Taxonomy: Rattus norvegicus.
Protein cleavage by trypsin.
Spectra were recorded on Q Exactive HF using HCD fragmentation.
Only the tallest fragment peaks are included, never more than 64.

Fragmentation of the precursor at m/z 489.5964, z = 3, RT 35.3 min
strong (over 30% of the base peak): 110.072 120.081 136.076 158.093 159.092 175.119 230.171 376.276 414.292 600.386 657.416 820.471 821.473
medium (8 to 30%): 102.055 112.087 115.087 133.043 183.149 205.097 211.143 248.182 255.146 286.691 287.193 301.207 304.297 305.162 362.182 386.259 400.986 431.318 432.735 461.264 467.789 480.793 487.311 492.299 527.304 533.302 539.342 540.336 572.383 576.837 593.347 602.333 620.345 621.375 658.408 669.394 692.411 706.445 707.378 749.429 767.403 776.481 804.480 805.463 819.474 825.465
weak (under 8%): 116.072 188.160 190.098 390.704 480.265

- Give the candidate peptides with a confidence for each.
  (tmt)-ALWC(cam)SEDK(tmt) - 0.98

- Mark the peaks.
    102.055 immonium E
  133.043 immonium C(cam)
  159.092 immonium W
  230.171 whole tag
  301.207 b1
  376.276 y1
  414.292 b2
  602.333 y3-H2O
  620.345 y3
  707.378 y4